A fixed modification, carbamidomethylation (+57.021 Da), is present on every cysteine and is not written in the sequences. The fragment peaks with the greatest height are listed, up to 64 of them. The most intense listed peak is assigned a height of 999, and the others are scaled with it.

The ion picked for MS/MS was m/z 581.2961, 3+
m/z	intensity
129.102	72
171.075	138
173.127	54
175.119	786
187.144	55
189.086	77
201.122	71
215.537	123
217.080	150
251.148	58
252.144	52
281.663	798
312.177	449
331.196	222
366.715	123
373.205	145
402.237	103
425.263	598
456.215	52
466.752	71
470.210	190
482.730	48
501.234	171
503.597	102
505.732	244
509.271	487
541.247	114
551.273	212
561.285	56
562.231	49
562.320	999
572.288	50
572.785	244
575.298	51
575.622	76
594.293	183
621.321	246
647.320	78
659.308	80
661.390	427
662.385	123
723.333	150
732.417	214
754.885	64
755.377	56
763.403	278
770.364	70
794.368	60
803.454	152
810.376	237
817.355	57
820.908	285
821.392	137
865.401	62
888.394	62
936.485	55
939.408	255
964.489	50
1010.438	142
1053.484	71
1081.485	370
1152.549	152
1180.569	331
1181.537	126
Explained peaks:
mz,ion
175.119,y1
189.086,a2
217.080,b2
251.148,int. HI
281.663,y4 2+
312.177,y2
331.196,y5 2+
366.715,y6 2+
402.237,y7 2+
425.263,y3
466.752,y8 2+
470.210,b8 2+
501.234,b4
505.732,b9 2+
509.271,y13 3+
541.247,b10 2+
562.320,y4
575.298,prec-H2O 3+
575.622,prec-NH3 3+
621.321,y11 2+
659.308,b12 2+
661.390,y5
732.417,y6
754.885,y13-NH3 2+
763.403,y13 2+
803.454,y7
810.376,b7
820.908,y14 2+
939.408,b8
1010.438,b9
1053.484,a10
1081.485,b10
1180.569,b11
Top hit: TDQRPPDEAAVHIHR - near certain, 99%
Theoretical neutral mass: 1740.8656 Da
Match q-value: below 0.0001
Organism: Frankia alni
Neutral mass: 1740.866 Da
Order taken from the database: Q3-R4, P5-D7

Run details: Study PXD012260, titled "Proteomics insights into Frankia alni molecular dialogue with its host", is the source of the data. Species sampled: Frankia alni ACN14a. The sample: strain: ACN14a. The proteins underwent trypsin digestion. Analysis was carried out on Q Exactive.